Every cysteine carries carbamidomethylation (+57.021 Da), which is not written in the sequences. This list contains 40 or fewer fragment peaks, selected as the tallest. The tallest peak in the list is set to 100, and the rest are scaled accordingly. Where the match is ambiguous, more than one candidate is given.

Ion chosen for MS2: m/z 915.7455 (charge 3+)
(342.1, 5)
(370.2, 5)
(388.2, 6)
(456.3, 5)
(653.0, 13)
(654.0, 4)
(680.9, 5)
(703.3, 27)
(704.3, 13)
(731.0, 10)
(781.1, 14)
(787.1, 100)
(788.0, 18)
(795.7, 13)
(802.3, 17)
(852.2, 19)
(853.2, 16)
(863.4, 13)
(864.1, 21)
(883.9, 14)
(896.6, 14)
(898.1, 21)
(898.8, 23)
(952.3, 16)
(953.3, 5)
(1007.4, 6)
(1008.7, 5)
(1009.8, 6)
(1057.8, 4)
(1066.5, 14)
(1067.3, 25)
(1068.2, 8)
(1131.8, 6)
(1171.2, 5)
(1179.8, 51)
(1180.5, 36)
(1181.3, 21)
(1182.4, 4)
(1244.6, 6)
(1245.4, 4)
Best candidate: EEEPENNTVIEGVKEESQPDEN(deam)TK
Probability: 30%
Other possibilities: EEEPENNTVIEGVKEESQ(deam)PDENTK 20%; EEEPENN(deam)TVIEGVKEESQPDENTK 15%; EEEPEN(deam)NTVIEGVKEESQPDENTK 15%; something else 20%
Neutral mass: 2744.215 Da
Annotated peaks for the leading candidate: 370.2 b3-H2O; 388.2 b3; 787.1 y21(3+) or y14-H2O(2+); 795.7 y14(2+); 852.2 y15(2+); 952.3 y17(2+); 1009.8 y18(2+); 1066.5 y19(2+); 1179.8 y21(2+)

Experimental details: Sample origin: Saccharomyces cerevisiae. Conditions of this sample: material: Snf2-GFP affinity purification; extract: GFP nanobody pull-down, in-gel trypsin digest. Protease for the digest: trypsin. Instrument for these spectra: Orbitrap Fusion. Low-resolution MS/MS; allow 0.5 m/z on fragment masses.